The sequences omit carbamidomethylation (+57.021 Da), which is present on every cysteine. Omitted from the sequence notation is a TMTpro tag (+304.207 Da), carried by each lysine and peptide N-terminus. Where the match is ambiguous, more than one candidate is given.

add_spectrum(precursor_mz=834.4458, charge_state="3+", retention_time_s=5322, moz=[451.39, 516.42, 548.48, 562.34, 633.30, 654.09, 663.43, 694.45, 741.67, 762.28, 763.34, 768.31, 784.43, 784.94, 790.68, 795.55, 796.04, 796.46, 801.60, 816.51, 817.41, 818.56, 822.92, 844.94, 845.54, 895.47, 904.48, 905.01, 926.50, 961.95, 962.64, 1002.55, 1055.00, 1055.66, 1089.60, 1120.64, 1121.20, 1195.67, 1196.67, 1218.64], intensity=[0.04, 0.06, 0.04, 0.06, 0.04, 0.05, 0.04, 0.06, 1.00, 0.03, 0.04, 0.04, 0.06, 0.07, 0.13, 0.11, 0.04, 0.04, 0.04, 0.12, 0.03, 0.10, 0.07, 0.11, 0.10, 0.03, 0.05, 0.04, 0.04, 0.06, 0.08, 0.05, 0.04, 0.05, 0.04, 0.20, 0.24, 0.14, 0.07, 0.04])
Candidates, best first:
1) LSFGLEDEPLETATKEN	fairly high, 90%
Elemental formula: C98[13C]14H179N21[15N]4O38; Calculated mass: 2500.3194 Da; Precursor mass error: -1.5 ppm; Backbone bonds with an ion: 5 of 16; Taxon: Homo sapiens; Measured neutral mass: 2500.316 Da
Peaks accounted for:
| m/z | ion |
|---|---|
| 795.55 | y4 |
| 654.09 | y9++ |
| 1195.67 | b8 |
| 818.56 | b12++ |
| 904.48 | b14++ |
| 1120.64 | b15++ |
| 844.94 | b13-H2O++ |
| 1196.67 | b8 isotope |

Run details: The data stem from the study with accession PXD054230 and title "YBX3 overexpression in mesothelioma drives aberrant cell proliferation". The sample was prepared from Homo sapiens. Recorded for this sample: material: cultured cells; mixed conditions: mesothelioma patient-derived cell lines 7T, 8T, 13T and healthy primary control cells. Digestion of the proteins employed trypsin. Fragmentation: CID; instrument: Orbitrap Fusion Lumos. MS2 resolution: low (0.5 m/z tolerance).